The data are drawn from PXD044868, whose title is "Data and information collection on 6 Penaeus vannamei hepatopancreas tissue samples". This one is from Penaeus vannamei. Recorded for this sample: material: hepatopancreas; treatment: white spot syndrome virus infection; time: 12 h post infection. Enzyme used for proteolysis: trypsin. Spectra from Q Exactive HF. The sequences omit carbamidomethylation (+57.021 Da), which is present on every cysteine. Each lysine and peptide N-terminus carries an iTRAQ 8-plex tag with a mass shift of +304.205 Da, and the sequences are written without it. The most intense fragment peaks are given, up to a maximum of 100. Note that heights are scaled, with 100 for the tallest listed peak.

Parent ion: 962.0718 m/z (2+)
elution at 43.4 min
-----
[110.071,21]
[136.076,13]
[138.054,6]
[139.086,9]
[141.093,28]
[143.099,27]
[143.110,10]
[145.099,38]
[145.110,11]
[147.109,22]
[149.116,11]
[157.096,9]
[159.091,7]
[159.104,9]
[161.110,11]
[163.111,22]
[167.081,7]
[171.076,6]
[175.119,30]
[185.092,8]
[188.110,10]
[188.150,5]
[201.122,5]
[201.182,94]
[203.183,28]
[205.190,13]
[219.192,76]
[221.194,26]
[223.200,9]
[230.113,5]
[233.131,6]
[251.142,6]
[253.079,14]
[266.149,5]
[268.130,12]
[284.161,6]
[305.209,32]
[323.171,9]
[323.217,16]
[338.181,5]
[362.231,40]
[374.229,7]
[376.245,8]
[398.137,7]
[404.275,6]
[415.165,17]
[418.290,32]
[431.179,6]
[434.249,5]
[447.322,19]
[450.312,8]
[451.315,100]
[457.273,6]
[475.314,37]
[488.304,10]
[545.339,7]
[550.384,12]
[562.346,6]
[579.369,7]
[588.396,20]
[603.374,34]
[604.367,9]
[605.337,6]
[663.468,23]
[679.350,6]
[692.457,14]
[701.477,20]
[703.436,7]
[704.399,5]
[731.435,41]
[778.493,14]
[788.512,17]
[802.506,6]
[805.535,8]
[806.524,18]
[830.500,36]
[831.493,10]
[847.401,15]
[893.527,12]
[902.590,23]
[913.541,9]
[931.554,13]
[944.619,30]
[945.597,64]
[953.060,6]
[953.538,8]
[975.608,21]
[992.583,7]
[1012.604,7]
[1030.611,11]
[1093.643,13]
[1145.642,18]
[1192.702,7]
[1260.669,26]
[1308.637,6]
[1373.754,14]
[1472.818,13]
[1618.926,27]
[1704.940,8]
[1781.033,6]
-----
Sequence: GLQQVTVDDLVK
Probability: 99%
Modifications: only the fixed ones | Elemental formula: C71[13C]14H147N21[15N]2O26 | Matched intensity: 33% | Backbone bonds with an ion: 11 of 11 | From protein: Transcription and mRNA export factor ENY2 (C7M84_014859, A0A423SSB4) | Precursor neutral mass: 1922.129 Da | Residues whose order the peaks leave open: none
Annotated peaks: 305.209 (intact tag), 362.231 (b1), 447.322 (a2), 451.315 (y1), 475.314 (b2), 550.384 (y2), 603.374 (b3), 663.468 (y3), 703.436 (a4), 731.435 (b4), 778.493 (y4), 802.506 (a5), 830.500 (b5), 893.527 (y5), 913.541 (b6-H2O), 931.554 (b6), 953.060 (prec-H2O^2), 992.583 (y6), 1012.604 (b7-H2O), 1030.611 (b7), 1093.643 (y7), 1145.642 (b8), 1192.702 (y8), 1260.669 (b9), 1373.754 (b10), 1472.818 (b11)